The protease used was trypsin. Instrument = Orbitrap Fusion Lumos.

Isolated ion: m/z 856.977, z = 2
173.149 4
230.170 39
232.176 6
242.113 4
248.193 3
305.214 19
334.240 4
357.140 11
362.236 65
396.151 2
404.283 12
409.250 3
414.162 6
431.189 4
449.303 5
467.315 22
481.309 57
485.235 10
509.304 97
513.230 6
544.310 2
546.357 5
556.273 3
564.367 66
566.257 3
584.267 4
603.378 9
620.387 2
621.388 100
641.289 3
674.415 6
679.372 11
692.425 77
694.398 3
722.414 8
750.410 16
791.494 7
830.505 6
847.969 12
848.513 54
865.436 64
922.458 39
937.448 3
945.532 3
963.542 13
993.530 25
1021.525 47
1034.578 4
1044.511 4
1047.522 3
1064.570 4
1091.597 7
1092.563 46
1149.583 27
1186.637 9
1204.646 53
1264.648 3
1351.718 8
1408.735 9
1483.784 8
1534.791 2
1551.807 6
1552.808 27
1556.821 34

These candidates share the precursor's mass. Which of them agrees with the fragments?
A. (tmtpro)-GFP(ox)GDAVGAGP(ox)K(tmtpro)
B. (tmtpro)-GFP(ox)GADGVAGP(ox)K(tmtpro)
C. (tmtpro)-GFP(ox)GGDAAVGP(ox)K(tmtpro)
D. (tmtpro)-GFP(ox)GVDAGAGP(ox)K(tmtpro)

B ((tmtpro)-GFP(ox)GADGVAGP(ox)K(tmtpro)). Compare the matched b and y ions: 15 for A, 19 for B, 13 for C and 13 for D.

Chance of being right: 0.90
Assigned peaks: 564.367 y2, 621.388 y3, 692.425 y4, 791.494 y5, 848.513 y6, 963.542 y7, 1034.578 y8, 1091.597 y9, 1204.646 y10, 1351.718 y11, 362.236 b1, 509.304 b2, 679.372 b4, 750.410 b5, 865.436 b6, 922.458 b7, 1021.525 b8, 1092.563 b9, 1149.583 b10, 546.357 y2-H2O, 603.378 y3-H2O, 674.415 y4-H2O, 945.532 y7-H2O, 1186.637 y10-H2O, 334.240 a1, 481.309 a2, 722.414 a5, 993.530 a8, 1064.570 a9, 847.969 precursor-H2O^2+, 242.113 int P(ox)GA, 357.140 int P(ox)GAD, 414.162 int P(ox)GADG, 513.230 int P(ox)GADGV, 305.214 whole tag